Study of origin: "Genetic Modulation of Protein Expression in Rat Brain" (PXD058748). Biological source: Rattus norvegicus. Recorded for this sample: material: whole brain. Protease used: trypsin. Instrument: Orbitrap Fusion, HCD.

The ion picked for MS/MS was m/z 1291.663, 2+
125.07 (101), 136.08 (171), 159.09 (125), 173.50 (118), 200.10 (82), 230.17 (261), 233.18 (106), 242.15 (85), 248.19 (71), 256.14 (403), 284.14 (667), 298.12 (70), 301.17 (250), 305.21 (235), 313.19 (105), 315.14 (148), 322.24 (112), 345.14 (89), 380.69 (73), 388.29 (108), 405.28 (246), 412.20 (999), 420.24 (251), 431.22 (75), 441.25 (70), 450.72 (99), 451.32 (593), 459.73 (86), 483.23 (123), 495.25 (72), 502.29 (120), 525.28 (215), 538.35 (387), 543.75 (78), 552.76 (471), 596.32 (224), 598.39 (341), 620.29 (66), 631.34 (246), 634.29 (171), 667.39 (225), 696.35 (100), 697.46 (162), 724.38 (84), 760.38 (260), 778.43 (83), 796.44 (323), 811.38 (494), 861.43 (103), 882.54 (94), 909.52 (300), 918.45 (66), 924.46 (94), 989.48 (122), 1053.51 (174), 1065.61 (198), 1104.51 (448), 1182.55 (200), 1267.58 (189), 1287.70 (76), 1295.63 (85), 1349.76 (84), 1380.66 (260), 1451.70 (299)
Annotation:
451.32  y1
811.38  b4
598.39  y2
420.24  b1
305.21  cleaved tag
1182.55  b7
1053.51  b6
697.46  y3
696.35  b3
924.46  b5
882.54  y5
1295.63  b8
1287.70  y10
Candidates, best first:
* (+304.21)-DFEDIEEIGSGGFGQVFK(+304.21) (0.99)
PTMs: a TMTpro tag on the N-terminus and a TMTpro tag on K18; Intensity explained: 23%; Bonds covered: 11 of 17; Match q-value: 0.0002; Neutral mass: 2581.311 Da; Order not fixed by the main ion series: F2-E3, G9-F13, G14-Q15